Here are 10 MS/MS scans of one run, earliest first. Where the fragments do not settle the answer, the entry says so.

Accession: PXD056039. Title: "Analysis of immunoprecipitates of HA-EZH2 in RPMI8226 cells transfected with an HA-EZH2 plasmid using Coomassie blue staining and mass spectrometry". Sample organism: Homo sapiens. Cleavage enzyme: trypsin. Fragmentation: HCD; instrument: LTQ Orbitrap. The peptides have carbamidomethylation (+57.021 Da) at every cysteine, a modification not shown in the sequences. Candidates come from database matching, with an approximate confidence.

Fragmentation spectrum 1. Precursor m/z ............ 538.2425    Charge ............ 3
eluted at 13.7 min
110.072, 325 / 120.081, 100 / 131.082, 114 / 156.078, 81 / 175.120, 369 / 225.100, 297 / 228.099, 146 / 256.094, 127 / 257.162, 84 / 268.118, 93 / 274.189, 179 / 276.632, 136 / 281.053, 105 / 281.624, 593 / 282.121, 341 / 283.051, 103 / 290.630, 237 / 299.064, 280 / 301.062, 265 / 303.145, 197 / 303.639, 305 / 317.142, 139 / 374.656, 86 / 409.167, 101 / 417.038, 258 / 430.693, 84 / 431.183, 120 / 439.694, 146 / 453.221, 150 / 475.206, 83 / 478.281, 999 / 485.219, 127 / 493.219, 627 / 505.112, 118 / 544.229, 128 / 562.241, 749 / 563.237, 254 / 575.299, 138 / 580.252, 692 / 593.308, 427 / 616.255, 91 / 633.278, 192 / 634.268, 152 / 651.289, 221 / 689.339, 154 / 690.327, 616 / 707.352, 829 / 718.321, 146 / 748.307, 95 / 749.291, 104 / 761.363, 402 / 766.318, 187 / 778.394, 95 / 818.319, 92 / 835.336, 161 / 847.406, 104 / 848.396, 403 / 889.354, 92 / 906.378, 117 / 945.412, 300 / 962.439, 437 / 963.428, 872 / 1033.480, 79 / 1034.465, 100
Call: HSGPNSADS[Dehydrated]ANDGFVR (moderate, 80%) / HSGPNSAD[Dehydrated]SANDGFVR (very low, 5%)
Taxon: Homo sapiens
Annotated peaks, taking the likeliest candidate: 175.120 y_1; 274.189 y_2; 478.281 y_4; 593.308 y_5; 707.352 y_6; 778.394 y_7; 847.406 y_8; 962.439 y_9; 1033.480 y_10; 225.100 b_2; 282.121 b_3; 493.219 b_5; 580.252 b_6; 290.630 b_6++; 651.289 b_7; 766.318 b_8; 835.336 b_9; 906.378 b_10; 257.162 y_2-NH3; 575.299 y_5-H2O; 689.339 y_6-H2O; 690.327 y_6-NH3; 761.363 y_7-NH3; 945.412 y_9-NH3; 475.206 b_5-H2O; 562.241 b_6-H2O; 281.624 b_6-H2O++; 633.278 b_7-H2O; 634.268 b_7-NH3; 317.142 b_7-H2O++; 748.307 b_8-H2O; 749.291 b_8-NH3; 374.656 b_8-H2O++; 818.319 b_9-NH3; 409.167 b_9-H2O++; 889.354 b_10-NH3; 256.094 int ADS[Dehydrated]; 110.072 imm H; 120.081 imm F

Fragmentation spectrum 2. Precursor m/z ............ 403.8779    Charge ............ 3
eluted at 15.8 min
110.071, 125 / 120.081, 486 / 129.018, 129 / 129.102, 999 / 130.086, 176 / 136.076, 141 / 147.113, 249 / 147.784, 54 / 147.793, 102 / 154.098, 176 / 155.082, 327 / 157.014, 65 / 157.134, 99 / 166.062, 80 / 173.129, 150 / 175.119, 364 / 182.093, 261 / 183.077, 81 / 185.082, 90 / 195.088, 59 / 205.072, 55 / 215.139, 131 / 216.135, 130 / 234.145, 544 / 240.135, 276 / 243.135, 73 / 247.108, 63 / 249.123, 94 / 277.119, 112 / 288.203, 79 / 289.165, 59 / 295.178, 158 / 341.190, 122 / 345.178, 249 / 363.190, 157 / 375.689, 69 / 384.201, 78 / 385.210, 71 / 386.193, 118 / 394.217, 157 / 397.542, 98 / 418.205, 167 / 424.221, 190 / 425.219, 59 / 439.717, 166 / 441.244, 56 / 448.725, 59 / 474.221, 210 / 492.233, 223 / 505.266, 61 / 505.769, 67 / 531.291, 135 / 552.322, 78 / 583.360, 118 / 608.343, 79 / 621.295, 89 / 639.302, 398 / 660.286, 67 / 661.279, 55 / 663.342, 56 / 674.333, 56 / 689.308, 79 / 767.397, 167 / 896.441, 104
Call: QALEKFEESK via the M+1 peak (very high, 99%)
Theoretical neutral mass: 1207.6085 Da; Taxon: Homo sapiens
Annotated peaks: 147.113 y_1; 234.145 y_2; 363.190 y_3; 492.233 y_4; 639.302 y_5; 767.397 y_6; 384.201 y_6++; 896.441 y_7; 448.725 y_7++; 505.266 y_8++; 129.102 y_1-H2O; 130.086 y_1-NH3; 216.135 y_2-H2O; 345.178 y_3-H2O; 474.221 y_4-H2O; 621.295 y_5-H2O; 375.689 y_6-NH3++; 439.717 y_7-H2O++; 182.093 b_2-H2O; 183.077 b_2-NH3; 295.178 b_3-H2O; 424.221 b_4-H2O; 552.322 b_5-H2O; 397.542 parent-H2O+++; 215.139 int LE-CO; 243.135 int LE; 249.123 int FE-CO; 277.119 int FE; 120.081 imm F; 505.769 y_8++ iso1

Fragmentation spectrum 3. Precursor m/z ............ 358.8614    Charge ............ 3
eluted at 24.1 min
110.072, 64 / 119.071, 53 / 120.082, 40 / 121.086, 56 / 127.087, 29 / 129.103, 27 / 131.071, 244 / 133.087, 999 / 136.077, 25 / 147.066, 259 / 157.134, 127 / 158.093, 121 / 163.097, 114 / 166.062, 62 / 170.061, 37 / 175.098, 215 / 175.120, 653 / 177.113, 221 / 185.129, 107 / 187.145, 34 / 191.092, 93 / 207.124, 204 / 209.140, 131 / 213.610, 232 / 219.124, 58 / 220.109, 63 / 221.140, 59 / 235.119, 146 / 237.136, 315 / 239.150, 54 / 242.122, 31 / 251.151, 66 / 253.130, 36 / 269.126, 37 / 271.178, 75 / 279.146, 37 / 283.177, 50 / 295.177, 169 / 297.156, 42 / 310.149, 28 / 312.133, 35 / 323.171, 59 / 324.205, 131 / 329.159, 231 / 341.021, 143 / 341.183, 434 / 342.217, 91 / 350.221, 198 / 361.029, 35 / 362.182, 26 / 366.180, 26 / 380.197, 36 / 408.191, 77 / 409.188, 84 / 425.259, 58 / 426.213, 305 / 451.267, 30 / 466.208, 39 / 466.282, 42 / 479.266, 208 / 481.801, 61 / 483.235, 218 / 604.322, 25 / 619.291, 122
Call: VHIEIGPD[Dehydrated]GR (high, 85%) / other (very low, 15%)
Theoretical neutral mass: 1073.5618 Da; Precursor mass error: +0.5 ppm
Annotated peaks: 175.120 y_1; 329.159 y_3; 426.213 y_4; 213.610 y_4++; 483.235 y_5; 242.122 y_5++; 237.136 b_2; 119.071 b_2++; 350.221 b_3; 479.266 b_4; 158.093 y_1-NH3; 312.133 y_3-NH3; 409.188 y_4-NH3; 466.208 y_5-NH3; 219.124 b_2-H2O; 209.140 a_2; 451.267 a_4; 362.182 int HIE-H2O; 380.197 int HIE; 110.072 imm H

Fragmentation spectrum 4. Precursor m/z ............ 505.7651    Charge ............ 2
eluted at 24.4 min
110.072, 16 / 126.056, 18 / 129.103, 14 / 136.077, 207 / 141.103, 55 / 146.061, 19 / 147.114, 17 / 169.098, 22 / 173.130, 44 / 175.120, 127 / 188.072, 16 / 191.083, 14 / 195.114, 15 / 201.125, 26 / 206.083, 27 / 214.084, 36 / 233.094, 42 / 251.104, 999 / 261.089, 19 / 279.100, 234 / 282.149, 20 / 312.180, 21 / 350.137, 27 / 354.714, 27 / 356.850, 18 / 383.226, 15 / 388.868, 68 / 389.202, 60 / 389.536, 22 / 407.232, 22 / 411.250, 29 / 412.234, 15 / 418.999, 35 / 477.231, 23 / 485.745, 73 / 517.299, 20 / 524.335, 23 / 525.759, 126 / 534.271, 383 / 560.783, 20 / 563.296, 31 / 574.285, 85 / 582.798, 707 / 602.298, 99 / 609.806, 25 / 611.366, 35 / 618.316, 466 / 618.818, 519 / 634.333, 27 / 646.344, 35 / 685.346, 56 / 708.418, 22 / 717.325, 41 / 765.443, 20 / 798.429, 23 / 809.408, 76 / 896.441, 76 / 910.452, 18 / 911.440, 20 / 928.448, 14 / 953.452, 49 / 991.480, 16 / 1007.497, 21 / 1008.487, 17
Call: LSYEEQLK via the M+1 peak (moderate, 75%) / other (very low, 25%)
Annotated peaks: 147.114 y_1; 517.299 y_4; 646.344 y_5; 809.408 y_6; 896.441 y_7; 201.125 b_2; 129.103 y_1-H2O; 173.130 a_2; 136.077 imm Y

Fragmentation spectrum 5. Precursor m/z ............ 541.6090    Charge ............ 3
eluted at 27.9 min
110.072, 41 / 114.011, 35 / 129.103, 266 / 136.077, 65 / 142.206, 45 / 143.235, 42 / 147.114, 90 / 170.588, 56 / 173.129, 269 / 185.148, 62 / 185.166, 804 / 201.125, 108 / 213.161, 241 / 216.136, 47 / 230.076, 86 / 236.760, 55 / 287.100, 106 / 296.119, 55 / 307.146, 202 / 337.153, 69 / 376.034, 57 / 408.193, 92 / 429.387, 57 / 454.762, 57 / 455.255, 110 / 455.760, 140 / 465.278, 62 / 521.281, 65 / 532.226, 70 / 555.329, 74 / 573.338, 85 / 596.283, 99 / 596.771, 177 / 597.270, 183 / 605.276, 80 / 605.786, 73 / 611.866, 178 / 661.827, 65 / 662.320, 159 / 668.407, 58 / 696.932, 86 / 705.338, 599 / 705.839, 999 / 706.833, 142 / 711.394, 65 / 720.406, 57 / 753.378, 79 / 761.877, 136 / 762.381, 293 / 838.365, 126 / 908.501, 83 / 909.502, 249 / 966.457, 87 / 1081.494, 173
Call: VLSLQDKSDDLTCK via the M+1 peak (very high, 99%)
Theoretical neutral mass: 1620.8029 Da; Taxon: Homo sapiens
Annotated peaks: 147.114 y_1; 307.146 y_2; 408.193 y_3; 521.281 y_4; 838.365 y_7; 966.457 y_8; 1081.494 y_9; 605.276 y_10++; 661.827 y_11++; 705.338 y_12++; 761.877 y_13++; 213.161 b_2; 129.103 y_1-H2O; 596.283 y_10-H2O++; 596.771 y_10-NH3++; 753.378 y_13-NH3++; 185.166 a_2; 597.270 y_10-NH3++ iso1; 705.839 y_12++ iso1; 762.381 y_13++ iso1

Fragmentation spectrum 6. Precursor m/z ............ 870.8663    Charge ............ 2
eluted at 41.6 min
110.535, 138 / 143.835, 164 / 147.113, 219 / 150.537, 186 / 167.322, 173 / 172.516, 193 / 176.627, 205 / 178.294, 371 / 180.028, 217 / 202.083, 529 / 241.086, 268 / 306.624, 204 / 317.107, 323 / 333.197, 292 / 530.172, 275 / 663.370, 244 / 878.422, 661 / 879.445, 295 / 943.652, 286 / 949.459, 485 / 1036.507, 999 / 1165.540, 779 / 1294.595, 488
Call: NSDEEESASESELWK via the M+1 peak (very high, 99%)
Theoretical neutral mass: 1738.7170 Da; Taxon: Homo sapiens
Annotated peaks: 147.113 y_1; 333.197 y_2; 878.422 y_7; 949.459 y_8; 1036.507 y_9; 1165.540 y_10; 1294.595 y_11; 202.083 b_2; 317.107 b_3

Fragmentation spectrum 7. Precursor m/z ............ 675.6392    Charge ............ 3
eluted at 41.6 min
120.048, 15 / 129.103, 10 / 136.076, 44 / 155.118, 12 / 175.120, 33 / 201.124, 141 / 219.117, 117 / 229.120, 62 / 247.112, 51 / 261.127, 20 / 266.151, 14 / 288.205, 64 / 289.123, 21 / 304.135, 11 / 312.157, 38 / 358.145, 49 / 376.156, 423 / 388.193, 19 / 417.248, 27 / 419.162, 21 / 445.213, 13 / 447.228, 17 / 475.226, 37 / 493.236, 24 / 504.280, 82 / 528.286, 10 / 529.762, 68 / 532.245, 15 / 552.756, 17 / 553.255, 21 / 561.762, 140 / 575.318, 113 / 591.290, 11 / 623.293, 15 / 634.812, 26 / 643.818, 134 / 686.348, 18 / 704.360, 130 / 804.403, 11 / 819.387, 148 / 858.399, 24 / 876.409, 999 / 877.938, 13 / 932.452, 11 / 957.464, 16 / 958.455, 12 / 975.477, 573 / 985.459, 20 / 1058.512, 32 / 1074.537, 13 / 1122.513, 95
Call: unknown

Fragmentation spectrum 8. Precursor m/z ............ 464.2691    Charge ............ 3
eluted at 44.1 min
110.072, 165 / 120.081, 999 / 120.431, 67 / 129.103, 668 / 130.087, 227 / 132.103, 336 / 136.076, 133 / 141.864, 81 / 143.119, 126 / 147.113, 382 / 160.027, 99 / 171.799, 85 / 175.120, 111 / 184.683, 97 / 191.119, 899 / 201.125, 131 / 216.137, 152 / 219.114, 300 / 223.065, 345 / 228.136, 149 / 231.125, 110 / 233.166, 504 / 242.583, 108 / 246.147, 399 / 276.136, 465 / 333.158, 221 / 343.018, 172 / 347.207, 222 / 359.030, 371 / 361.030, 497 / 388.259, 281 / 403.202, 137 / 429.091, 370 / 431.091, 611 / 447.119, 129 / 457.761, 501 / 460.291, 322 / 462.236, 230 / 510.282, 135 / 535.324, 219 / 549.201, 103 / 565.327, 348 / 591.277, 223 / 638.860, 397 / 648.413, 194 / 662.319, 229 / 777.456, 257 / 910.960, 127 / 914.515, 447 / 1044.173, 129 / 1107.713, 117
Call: LFSKHELFAGIK via the M+1 peak (very high, 99%)
Theoretical neutral mass: 1388.7816 Da; Taxon: Homo sapiens
Annotated peaks: 147.113 y_1; 388.259 y_4; 535.324 y_5; 648.413 y_6; 777.456 y_7; 914.515 y_8; 457.761 y_8++; 565.327 y_10++; 638.860 y_11++; 129.103 y_1-H2O; 130.087 y_1-NH3; 233.166 a_2; 276.136 int FAG; 110.072 imm H; 120.081 imm F

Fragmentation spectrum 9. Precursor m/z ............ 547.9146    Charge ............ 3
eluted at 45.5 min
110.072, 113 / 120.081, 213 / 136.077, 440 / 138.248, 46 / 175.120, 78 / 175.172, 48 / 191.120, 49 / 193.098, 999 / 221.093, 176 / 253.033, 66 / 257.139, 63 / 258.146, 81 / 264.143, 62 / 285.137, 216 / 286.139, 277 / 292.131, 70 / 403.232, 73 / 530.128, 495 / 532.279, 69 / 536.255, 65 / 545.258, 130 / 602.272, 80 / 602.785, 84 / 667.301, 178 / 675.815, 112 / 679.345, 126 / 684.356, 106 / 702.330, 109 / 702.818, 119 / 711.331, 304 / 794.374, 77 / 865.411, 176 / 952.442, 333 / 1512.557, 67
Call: GYAFNHSADFET[Formyl]VR (high, 90%)
Theoretical neutral mass: 1640.7219 Da; Precursor mass error: +0.0 ppm; Taxon: Homo sapiens
Annotated peaks: 175.120 y_1; 403.232 y_3; 532.279 y_4; 679.345 y_5; 794.374 y_6; 865.411 y_7; 952.442 y_8; 545.258 y_9++; 602.272 y_10++; 675.815 y_11++; 711.331 y_12++; 221.093 b_2; 292.131 b_3; 536.255 y_9-H2O++; 667.301 y_11-NH3++; 702.330 y_12-H2O++; 702.818 y_12-NH3++; 193.098 a_2; 110.072 imm H; 120.081 imm F; 136.077 imm Y

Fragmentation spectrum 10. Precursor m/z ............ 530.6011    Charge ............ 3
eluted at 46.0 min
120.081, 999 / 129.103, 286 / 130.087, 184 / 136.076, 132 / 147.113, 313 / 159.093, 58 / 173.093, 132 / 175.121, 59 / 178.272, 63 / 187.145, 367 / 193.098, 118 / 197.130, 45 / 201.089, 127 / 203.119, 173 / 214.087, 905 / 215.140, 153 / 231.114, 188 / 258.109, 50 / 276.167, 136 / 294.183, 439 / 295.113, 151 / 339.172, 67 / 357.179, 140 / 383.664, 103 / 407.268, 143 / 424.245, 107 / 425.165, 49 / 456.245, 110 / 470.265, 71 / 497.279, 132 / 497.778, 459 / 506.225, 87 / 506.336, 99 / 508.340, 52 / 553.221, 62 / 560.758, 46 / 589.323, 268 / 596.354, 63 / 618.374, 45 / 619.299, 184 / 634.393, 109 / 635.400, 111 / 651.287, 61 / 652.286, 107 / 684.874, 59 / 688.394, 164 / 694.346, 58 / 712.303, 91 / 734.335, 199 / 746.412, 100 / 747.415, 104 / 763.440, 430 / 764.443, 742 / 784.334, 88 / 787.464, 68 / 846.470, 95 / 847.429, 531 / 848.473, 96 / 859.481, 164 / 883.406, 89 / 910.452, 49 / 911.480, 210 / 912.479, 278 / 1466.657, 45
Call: ETSHVTM[Oxidation]VVAELEK via the M+1 peak (moderate, 80%) / other (very low, 20%)
Annotated peaks: 147.113 y_1; 589.323 y_5; 688.394 y_6; 787.464 y_7; 129.103 y_1-H2O; 130.087 y_1-NH3; 784.334 b_7-H2O; 883.406 b_8-H2O